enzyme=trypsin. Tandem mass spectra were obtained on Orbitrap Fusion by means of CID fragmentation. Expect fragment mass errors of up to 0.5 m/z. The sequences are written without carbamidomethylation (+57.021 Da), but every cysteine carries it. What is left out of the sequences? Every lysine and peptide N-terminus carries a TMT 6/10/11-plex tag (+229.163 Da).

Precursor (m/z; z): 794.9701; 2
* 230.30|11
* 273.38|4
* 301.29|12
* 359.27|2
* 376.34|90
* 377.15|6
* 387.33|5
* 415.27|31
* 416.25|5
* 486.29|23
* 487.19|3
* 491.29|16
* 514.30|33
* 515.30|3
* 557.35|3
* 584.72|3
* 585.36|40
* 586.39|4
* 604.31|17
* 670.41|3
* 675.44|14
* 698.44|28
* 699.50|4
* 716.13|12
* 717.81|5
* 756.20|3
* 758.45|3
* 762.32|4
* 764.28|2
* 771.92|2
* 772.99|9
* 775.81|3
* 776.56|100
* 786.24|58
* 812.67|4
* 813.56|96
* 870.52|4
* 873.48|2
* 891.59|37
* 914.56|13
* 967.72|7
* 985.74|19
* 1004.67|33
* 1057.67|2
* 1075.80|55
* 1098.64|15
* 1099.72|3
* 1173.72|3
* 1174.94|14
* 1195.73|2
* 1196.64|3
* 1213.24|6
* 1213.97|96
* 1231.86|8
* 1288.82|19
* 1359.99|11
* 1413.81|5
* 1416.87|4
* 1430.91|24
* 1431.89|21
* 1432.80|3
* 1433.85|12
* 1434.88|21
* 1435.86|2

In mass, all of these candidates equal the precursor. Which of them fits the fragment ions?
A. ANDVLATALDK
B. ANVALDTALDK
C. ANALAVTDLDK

B, sequence ANVALDTALDK. Ion types: b and y; matched: 14 for A, 20 for B and 13 for C.

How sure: firm, 99%
Ions assigned: 273.38 (a1); 301.29 (b1); 359.27 (y1-NH3); 376.34 (y1); 377.15 (y1 isotope); 387.33 (a2); 415.27 (b2); 416.25 (b2 isotope); 486.29 (a3); 491.29 (y2); 514.30 (b3); 515.30 (b3 isotope); 557.35 (a4); 585.36 (b4); 604.31 (y3); 670.41 (a5); 675.44 (y4); 698.44 (b5); 699.50 (b5 isotope); 758.45 (y5-H2O); 776.56 (y5); 786.24 (prec-H2O(2+)); 813.56 (b6); 873.48 (y6-H2O); 891.59 (y6); 914.56 (b7); 967.72 (b8-H2O); 985.74 (b8); 1004.67 (y7); 1057.67 (y8-H2O); 1075.80 (y8); 1098.64 (b9); 1099.72 (b9 isotope); 1174.94 (y9); 1195.73 (b10-H2O); 1196.64 (b10-NH3); 1213.97 (b10); 1288.82 (y10)